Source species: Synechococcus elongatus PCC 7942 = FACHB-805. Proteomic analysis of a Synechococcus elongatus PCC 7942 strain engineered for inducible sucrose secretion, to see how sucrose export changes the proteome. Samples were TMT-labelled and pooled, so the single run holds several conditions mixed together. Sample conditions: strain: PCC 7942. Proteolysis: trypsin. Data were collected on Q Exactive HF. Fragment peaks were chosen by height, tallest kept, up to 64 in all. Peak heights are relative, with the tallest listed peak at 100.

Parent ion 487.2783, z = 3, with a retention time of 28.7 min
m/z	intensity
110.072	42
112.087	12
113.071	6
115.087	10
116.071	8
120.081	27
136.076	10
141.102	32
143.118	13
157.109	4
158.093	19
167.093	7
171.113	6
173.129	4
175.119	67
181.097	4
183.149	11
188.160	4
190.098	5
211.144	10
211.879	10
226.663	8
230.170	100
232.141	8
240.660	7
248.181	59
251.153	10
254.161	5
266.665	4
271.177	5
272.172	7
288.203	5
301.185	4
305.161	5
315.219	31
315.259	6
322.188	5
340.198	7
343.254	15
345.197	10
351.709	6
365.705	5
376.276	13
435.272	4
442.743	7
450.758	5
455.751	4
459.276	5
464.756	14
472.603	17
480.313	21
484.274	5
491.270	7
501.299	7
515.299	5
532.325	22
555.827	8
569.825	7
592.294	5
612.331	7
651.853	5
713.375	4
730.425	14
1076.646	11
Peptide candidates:
- [+229.1629]-DRQTPTPLFR 0.99
Chemical formula: C62[13C]4H107N18[15N]O18
Explained intensity: 44%
Backbone bonds with an ion: 7 of 9
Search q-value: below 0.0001
Protein match: Uracil phosphoribosyltransferase (upp, Q31MH4)
Residues: 24-33
Species: Synechococcus elongatus
Neutral mass: 1458.813 Da
Assignments:
110.072	42	?
112.087	12	Imm-R-NH3
113.071	6	?
115.087	10	?
116.071	8	?
120.081	27	Imm-F
136.076	10	?
141.102	32	?
143.118	13	?
157.109	4	y1-H2O+
158.093	19	y1-NH3+
167.093	7	?
171.113	6	?
173.129	4	?
175.119	67	y1+
181.097	4	?
183.149	11	?
188.160	4	?
190.098	5	?
211.144	10	?
211.879	10	?
226.663	8	?
230.170	100	tag ion
232.141	8	?
240.660	7	?
248.181	59	?
251.153	10	b2++
254.161	5	?
266.665	4	y4++
271.177	5	?
272.172	7	?
288.203	5	?
301.185	4	?
305.161	5	y2-NH3+
315.219	31	?
315.259	6	?
322.188	5	y2+
340.198	7	?
343.254	15	?
345.197	10	b1+
351.709	6	?
365.705	5	b4++
376.276	13	?
435.272	4	y3+
442.743	7	?
450.758	5	?
455.751	4	b6-H2O++
459.276	5	?
464.756	14	b6++
472.603	17	?
480.313	21	?
484.274	5	b2-NH3+
491.270	7	?
501.299	7	b2+
515.299	5	y4-NH3+
532.325	22	y4+
555.827	8	?
569.825	7	b8++
592.294	5	?
612.331	7	b3-NH3+
651.853	5	?
713.375	4	b4-NH3+
730.425	14	y6+
1076.646	11	?